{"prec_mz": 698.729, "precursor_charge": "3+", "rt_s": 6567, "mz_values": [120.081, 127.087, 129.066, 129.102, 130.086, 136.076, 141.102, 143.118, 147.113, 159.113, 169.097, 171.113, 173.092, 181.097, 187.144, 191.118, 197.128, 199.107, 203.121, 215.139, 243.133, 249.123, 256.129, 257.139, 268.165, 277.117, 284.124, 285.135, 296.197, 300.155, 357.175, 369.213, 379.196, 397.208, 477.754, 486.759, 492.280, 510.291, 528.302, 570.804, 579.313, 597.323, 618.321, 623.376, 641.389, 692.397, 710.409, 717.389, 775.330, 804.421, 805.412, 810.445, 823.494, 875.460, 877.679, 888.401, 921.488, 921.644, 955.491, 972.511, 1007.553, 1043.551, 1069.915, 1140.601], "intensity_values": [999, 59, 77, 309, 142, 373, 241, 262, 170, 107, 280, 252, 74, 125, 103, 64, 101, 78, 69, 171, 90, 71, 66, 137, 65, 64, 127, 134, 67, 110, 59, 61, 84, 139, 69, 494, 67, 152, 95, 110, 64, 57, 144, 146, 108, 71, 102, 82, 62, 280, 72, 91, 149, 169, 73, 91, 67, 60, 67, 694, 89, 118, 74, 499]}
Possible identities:
* ELATLLLSLPAPASVQQQSK - secure
PTMs: none; Calculated monoisotopic mass: 2093.1732 Da; Matched intensity: 53%; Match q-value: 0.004; Neutral mass: 2093.165 Da; Peptide ends: one end was not made by the enzyme; Order not shown by the fragments: E1-L2, A3-L5, L7-L9, Q16-S19
Annotation:
y1 147.11
y5 618.32
y6 717.39
y7 804.42
y8 875.46
y9 972.51
y9(2+) 486.76
y10 1043.55
y11 1140.60
y11(2+) 570.80
b2 243.13
b5 528.30
b6 641.39
y1-H2O 129.10
y1-NH3 130.09
y3-NH3(2+) 173.09
y9-NH3 955.49
y9-H2O(2+) 477.75
b4-H2O 397.21
b5-H2O 510.29
b6-H2O 623.38
b8-H2O 823.49
a2 215.14
int. PA-CO 141.10
int. PA 169.10
int. PAS 256.13
int. SLPA 369.21

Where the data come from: Enzyme: trypsin. MS/MS on Orbitrap Exploris 480, fragmentation by HCD.